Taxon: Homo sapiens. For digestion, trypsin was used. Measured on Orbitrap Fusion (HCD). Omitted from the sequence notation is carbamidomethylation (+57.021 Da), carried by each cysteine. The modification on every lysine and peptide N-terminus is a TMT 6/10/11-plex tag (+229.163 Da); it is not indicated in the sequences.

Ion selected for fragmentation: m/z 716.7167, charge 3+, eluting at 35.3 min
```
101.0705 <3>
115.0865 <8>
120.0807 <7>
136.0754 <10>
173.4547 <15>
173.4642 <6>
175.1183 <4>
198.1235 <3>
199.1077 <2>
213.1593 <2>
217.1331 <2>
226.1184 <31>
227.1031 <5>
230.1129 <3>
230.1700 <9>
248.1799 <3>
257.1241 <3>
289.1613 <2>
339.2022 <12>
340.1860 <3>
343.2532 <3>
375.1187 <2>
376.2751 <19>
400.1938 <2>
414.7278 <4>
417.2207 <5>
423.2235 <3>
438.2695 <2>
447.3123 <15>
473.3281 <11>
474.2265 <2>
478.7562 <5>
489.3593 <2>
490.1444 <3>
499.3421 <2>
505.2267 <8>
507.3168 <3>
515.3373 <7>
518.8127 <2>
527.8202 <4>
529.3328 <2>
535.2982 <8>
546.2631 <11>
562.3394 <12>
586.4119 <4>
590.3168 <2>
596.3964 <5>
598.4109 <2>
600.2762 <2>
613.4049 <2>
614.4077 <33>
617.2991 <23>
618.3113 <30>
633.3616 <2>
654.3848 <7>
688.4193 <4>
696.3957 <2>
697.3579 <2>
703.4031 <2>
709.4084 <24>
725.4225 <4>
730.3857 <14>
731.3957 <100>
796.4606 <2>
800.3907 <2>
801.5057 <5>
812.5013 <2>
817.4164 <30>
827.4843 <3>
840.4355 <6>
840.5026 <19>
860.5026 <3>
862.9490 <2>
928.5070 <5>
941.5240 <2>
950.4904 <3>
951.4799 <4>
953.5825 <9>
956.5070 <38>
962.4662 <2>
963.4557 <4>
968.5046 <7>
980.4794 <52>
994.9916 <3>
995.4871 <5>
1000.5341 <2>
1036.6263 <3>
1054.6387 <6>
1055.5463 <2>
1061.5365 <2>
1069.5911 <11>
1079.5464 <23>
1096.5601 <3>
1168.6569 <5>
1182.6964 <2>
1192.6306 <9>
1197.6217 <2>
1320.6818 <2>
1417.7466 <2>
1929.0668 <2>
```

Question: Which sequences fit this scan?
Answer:
#1 CDILPQLVYSLAEQNR | confident, 99%

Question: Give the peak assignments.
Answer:
ion	m/z
Imm-Q	101.0705
Imm-Y	136.0754
y1	175.1183
PQ-28 internal	198.1235
LV internal	213.1593
PQ internal	226.1184
intact tag	230.1700
y2	289.1613
LPQ internal	339.2022
y3-17	400.1938
y3	417.2207
PQLV internal	438.2695
b2	505.2267
y4	546.2631
a3	590.3168
y5-17	600.2762
y5	617.2991
b3	618.3113
a4	703.4031
y6	730.3857
b4	731.3957
y7-17	800.3907
y7	817.4164
a6	928.5070
b6	956.5070
y8-18	962.4662
y8-17	963.4557
y8	980.4794
y9-18	1061.5365
b7	1069.5911
y9	1079.5464
b8	1168.6569
y10	1192.6306
y11	1320.6818
y12	1417.7466
Probably co-isolated: ALTVPELTQQMFDAK (3+, m/z 717.40): y1 376.2751, y2 447.3123, b3 515.3373, y3 562.3394, b4 614.4077, y4 709.4084, b6 840.5026, b7 953.5825, y6 968.5046, b8 1054.6387, y7 1096.5601, b9 1182.6964